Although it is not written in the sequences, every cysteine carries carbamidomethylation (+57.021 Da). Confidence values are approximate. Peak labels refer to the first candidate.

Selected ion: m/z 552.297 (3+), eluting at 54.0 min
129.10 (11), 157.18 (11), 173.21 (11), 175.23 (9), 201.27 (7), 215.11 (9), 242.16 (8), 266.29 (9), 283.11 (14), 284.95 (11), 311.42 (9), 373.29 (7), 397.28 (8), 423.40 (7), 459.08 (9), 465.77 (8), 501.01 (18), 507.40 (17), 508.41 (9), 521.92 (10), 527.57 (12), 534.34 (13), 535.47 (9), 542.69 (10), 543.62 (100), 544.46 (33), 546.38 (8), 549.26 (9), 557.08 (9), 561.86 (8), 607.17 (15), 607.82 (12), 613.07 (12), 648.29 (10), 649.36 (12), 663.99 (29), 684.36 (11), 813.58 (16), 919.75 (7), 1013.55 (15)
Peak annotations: 175.23 is y1, 684.36 is y6, 813.58 is y7, 1013.55 is y9, 507.40 is y9^2+, 557.08 is y10^2+, 607.17 is y11^2+, 663.99 is y12^2+, 543.62 is b6, 521.92 is b11^2+, 157.18 is y1-H2O, 546.38 is parent-H2O^3+, 544.46 is b6 isotope
Candidate: GGTLLTVTVEASHVDR
How sure: 0.99
Alternative assignments: none in contention
Theoretical neutral mass: 1653.8686 Da | Intensity explained: 51% | Bonds covered: 8 of 15 | Precursor neutral mass: 1653.869 Da | Stretches of unproven order: G1-L4, T8-V9, S12-D15

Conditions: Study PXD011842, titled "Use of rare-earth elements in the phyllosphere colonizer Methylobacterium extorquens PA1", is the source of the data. The analysed material came from Methylorubrum extorquens PA1. Recorded for this sample: strain: PA1; material: bacterial cells; setting: in planta (Arabidopsis thaliana phyllosphere). Digestion enzyme: trypsin. How were the spectra acquired? On Orbitrap Fusion, using HCD. Fragment tolerance: 0.5 m/z.